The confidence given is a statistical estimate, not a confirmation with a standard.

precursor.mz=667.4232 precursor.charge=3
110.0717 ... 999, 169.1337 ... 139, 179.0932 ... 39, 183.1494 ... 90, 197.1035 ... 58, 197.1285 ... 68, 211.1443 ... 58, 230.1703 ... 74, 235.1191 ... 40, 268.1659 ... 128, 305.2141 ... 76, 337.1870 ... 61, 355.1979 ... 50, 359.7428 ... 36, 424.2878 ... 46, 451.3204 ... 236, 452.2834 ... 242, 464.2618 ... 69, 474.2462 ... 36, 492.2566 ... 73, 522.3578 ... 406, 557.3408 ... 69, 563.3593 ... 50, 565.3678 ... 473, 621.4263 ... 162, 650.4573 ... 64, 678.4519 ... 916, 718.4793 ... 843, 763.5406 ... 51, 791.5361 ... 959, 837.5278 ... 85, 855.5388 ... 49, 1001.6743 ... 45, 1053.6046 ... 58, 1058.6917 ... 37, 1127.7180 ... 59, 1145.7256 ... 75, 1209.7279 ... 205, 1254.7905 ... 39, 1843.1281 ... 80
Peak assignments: y1 (451.3204) | y2 (522.3578) | y3 (621.4263) | y4 (718.4793) | y4^2+ (359.7428) | y5 (855.5388) | y9 (1209.7279) | b1 (452.2834) | b2 (565.3678) | b3 (678.4519) | b4 (791.5361) | b6 (1001.6743) | b7 (1058.6917) | b8 (1145.7256) | b8-H2O (1127.7180) | a1 (424.2878) | a3 (650.4573) | a4 (763.5406) | internal PV-CO (169.1337) | internal IP-CO (183.1494) | internal PV (197.1285) | internal IP (211.1443) | internal HP (235.1191) | internal PLG (268.1659) | internal PLGS (355.1979) | internal PLGSH (492.2566) | H immonium (110.0717) | whole tag (305.2141)
Shortlist:
1. (+304.21)-FLIIPLGSHPVAK(+304.21), probability 0.99
PTMs: a TMTpro tag on the N-terminus and a TMTpro tag on K13; Formula: C84[13C]14H160N18[15N]4O21; Bond coverage: 11 of 12; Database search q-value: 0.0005; From protein: Phosphofurin acidic cluster sorting protein 1 (PACS1, Q6VY07); Position in protein: 659-671; Species: Homo sapiens; Order not shown by the fragments: P5-L6

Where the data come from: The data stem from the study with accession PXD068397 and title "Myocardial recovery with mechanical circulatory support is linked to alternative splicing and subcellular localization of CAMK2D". The biological source of the sample is Homo sapiens. Proteins were subjected to digestion with trypsin. The instrument used was Q Exactive HF-X. The software merged each recognised isotope cluster into one peak at charge 1.